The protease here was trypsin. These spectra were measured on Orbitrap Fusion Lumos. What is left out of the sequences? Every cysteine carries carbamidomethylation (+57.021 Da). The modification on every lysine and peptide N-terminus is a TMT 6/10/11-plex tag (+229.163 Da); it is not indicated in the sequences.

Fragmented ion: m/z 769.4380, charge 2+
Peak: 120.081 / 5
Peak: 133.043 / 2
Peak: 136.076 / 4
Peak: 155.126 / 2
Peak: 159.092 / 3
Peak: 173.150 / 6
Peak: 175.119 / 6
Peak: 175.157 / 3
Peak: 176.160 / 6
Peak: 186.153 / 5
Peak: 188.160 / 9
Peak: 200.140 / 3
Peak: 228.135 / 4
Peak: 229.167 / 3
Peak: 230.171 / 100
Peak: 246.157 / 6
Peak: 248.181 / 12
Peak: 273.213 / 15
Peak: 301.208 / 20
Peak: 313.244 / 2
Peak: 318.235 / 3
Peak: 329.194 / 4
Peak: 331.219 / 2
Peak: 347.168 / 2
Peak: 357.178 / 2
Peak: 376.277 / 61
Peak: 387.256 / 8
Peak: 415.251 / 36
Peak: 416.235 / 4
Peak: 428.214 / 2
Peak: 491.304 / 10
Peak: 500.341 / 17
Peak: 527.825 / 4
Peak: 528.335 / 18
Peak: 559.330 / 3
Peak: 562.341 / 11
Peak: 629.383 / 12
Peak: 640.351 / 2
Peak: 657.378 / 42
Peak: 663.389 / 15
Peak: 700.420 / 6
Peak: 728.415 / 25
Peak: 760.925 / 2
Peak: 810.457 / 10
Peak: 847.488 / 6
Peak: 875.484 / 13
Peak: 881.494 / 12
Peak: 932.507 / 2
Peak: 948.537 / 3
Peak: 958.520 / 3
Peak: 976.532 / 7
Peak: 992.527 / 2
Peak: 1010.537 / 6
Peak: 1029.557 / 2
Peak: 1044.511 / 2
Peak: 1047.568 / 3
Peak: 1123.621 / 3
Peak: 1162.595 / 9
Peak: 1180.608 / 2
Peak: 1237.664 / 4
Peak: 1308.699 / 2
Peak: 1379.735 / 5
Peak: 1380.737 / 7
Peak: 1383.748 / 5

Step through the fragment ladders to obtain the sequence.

In neutral form, the 2+ precursor at m/z 769.4380 has a mass of 1536.861 Da.

y ions, from the C-terminus, starting at water plus a proton (19.018):
y1 376.277: +357.259 = K(+229.16)
y2 491.304: +115.027 = D
y3 562.341: +71.037 = A
y4 663.389: +101.048 = T
y5 810.457: +147.068 = F
y6 881.494: +71.037 = A
y7 1010.537: +129.043 = E
y8 1123.621: +113.084 = L/I
y9 1237.664: +114.043 = N
From the final y ion to the full peptide (MH+): 300.20 = A with the terminal +229.16

b series, N-terminal end first, starting from the mass of a proton (1.007):
b1 301.208: +300.201 = A with the terminal +229.16
b2 415.251: +114.043 = N
b3 528.335: +113.084 = L/I
b4 657.378: +129.043 = E
b5 728.415: +71.037 = A
b6 875.484: +147.069 = F
b7 976.532: +101.048 = T
b8 1047.568: +71.036 = A
b9 1162.595: +115.027 = D
The gap from the last b ion to the whole peptide (MH+, less water) is 357.26, which corresponds to K(+229.16)

The spectrum is assigned to ANLEAFTADK, calculated mass 1536.855 Da. The steps do not tell L from I, so the letters chosen there are not shown by the ladders.

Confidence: high, 99%
Peak identities: 120.081 is imm. F, 200.140 is int NL-CO, 228.135 is int NL, 230.171 is whole tag, 273.213 is a1, 301.208 is b1, 357.178 is int NLE, 376.277 is y1, 387.256 is a2, 415.251 is b2, 428.214 is int NLEA, 491.304 is y2, 500.341 is a3, 528.335 is b3, 562.341 is y3, 629.383 is a4, 640.351 is b4-NH3, 657.378 is b4, 663.389 is y4, 700.420 is a5, 728.415 is b5, 760.925 is parent-NH3++, 810.457 is y5, 847.488 is a6, 875.484 is b6, 881.494 is y6, 948.537 is a7, 958.520 is b7-H2O, 976.532 is b7, 992.527 is y7-H2O, 1010.537 is y7, 1029.557 is b8-H2O, 1047.568 is b8, 1123.621 is y8, 1162.595 is b9, 1237.664 is y9